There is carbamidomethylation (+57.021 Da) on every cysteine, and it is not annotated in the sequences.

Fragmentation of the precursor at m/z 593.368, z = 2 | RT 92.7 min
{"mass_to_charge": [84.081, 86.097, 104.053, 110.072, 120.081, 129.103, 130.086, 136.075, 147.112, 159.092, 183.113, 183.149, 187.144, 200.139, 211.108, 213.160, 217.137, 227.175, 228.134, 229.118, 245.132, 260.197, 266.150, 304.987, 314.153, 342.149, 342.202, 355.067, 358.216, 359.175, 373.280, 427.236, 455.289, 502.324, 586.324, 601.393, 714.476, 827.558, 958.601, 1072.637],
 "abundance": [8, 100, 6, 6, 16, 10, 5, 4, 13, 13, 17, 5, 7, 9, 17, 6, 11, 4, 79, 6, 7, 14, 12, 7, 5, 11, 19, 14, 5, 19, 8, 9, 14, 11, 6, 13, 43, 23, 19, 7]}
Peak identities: 84.081 [immonium K-NH3], 86.097 [immonium L/I], 104.053 [immonium M], 129.103 [y1-H2O], 130.086 [y1-NH3], 147.112 [y1], 200.139 [a2], 211.108 [b2-NH3], 213.160 [internal LV], 217.137 [internal MI-CO], 227.175 [internal IL], 228.134 [b2], 229.118 [internal VE], 245.132 [internal MI], 260.197 [y2], 342.149 [b3-NH3], 342.202 [internal LVE], 358.216 [internal MIL], 359.175 [b3], 373.280 [y3], 455.289 [internal ILVE], 502.324 [y4], 601.393 [y5], 714.476 [y6], 827.558 [y7], 958.601 [y8], 1072.637 [y9]
Proposed peptide: LNMILVEILK 99%
Molecular formula: C55H100N12O14S
Explained intensity: 80%
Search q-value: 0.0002
Order taken from the database: none

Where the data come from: The protease used was trypsin. Data were collected with HCD fragmentation on Q Exactive HF-X.